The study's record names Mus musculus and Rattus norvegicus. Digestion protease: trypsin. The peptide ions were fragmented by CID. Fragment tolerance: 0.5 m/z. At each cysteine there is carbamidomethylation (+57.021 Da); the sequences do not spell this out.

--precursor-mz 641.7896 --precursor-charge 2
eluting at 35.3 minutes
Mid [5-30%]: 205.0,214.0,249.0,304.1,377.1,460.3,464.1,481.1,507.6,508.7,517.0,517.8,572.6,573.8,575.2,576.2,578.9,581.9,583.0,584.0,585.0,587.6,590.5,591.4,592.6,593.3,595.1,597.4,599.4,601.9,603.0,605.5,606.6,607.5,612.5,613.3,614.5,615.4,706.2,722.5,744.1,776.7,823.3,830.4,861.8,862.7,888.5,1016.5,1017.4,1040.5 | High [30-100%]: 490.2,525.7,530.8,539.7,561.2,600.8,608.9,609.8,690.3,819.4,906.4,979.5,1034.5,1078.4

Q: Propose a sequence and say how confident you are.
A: TM[Oxidation]QSEETRVW (almost certain)

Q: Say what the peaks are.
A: y_1 205.0, b_2 249.0, y_2 304.1, b_3 377.1, y_3 460.3, b_4 464.1, b_8²⁺ 490.2, b_9²⁺ 539.7, y_4 561.2, b_5-H2O 575.2, b_5-NH3 576.2, y_9²⁺ 591.4, b_5 593.3, y_5 690.3, y_6 819.4, b_7 823.3, y_7 906.4, b_8 979.5, y_8-H2O 1016.5, y_8 1034.5, b_9 1078.4